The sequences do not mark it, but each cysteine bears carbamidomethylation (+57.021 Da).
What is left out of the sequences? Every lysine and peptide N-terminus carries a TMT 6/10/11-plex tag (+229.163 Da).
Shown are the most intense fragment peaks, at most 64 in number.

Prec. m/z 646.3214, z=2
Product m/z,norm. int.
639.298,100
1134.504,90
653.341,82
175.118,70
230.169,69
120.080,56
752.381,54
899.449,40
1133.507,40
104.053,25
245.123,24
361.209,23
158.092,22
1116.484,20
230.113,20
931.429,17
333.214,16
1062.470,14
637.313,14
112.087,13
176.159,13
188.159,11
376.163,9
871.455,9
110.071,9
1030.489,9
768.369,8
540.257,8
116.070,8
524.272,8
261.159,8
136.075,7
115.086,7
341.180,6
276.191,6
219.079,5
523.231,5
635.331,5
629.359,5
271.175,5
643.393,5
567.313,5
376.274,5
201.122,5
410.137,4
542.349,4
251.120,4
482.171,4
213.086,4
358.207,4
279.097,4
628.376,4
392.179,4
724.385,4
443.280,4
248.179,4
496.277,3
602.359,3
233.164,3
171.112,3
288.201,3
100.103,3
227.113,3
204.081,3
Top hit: MYDIFMSR (prob. 0.99)
PTMs: only the fixed ones
Molecular formula: C55[13C]4H91N12[15N]O15S2
Theoretical neutral mass: 1290.6304 Da
Precursor error: -1.6 ppm
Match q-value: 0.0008
Organism: Nematostella vectensis
Measured neutral mass: 1290.628 Da
Order not fixed by the main ion series: none
Peak identities:
104.053	imm(M)
112.087	imm(R-NH3)
120.080	imm(F)
136.075	imm(Y)
158.092	y1-NH3
175.118	y1
219.079	int(MS)
230.169	cleaved tag
233.164	int(IF-CO)
245.123	y2-NH3
261.159	int(IF)
279.097	int(YD)
333.214	a1
361.209	b1
376.163	y3-NH3
392.179	int(YDI)
496.277	a2
523.231	y4-NH3
524.272	b2
540.257	y4
635.331	y5-H2O
637.313	precursor-H2O 2+
639.298	b3
653.341	y5
724.385	a4
752.381	b4
768.369	y6
871.455	a5
899.449	b5
931.429	y7
1030.489	b6

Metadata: The biological source of the sample is Nematostella vectensis. Sample conditions: material: decellularized mesoglea (extracellular matrix). The protease used was trypsin. Instrument: Q Exactive.